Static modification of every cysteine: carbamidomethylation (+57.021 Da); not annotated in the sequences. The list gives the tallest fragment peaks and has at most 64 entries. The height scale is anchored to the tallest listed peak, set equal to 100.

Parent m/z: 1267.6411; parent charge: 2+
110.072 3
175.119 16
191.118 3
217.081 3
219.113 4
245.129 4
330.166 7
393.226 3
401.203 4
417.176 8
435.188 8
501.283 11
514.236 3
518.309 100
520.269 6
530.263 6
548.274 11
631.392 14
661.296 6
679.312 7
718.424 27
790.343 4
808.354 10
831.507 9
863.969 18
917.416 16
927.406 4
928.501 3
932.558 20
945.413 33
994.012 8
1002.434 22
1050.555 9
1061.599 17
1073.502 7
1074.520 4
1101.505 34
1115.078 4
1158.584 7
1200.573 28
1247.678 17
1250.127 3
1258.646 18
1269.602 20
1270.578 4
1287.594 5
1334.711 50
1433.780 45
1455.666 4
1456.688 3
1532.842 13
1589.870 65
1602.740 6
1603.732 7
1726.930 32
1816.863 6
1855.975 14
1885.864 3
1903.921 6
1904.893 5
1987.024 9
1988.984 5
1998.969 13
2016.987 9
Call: AFSELMEHGVVSWETLSIPFVR (very high, 99%)
Mods: none | Formula: C117H176N28O33S | Theoretical neutral mass: 2533.2675 Da | Error: +0.0 ppm | Cleavages seen: 18 of 21 | Protein match: Engulfment and cell motility protein 3 (ELMO3, Q96BJ8) | Location: 149-170 | Organism: Homo sapiens | Precursor neutral mass: 2533.268 Da
What each peak is: 175.12 = y1, 518.31 = y4, 631.39 = y5, 718.42 = y6, 831.51 = y7, 932.56 = y8, 1061.60 = y9, 1247.68 = y10, 1334.71 = y11, 1433.78 = y12, 1532.84 = y13, 1589.87 = y14, 1726.93 = y15, 863.97 = y15++, 1855.98 = y16, 1987.02 = y17, 994.01 = y17++, 1050.56 = y18++, 1115.08 = y19++, 1158.58 = y20++, 219.11 = b2, 435.19 = b4, 548.27 = b5, 679.31 = b6, 808.35 = b7, 945.41 = b8, 1002.43 = b9, 1101.51 = b10, 1200.57 = b11, 1287.59 = b12, 1602.74 = b14, 1816.86 = b16, 2016.99 = b18, 501.28 = y4-NH3, 417.18 = b4-H2O, 530.26 = b5-H2O, 661.30 = b6-H2O, 790.34 = b7-H2O, 927.41 = b8-H2O, 1269.60 = b12-H2O, 1455.67 = b13-H2O, 1998.97 = b18-H2O, 191.12 = a2, 917.42 = a8, 1073.50 = a10, 1988.98 = a18, 1258.65 = prec-H2O++, 217.08 = internal SE, 245.13 = internal PF, 330.17 = internal SEL, 393.23 = internal HGVV, 110.07 = imm H, 1603.73 = b14 isotope

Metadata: The sample material stems from Homo sapiens. For digestion, trypsin was used. Fragmentation technique: HCD.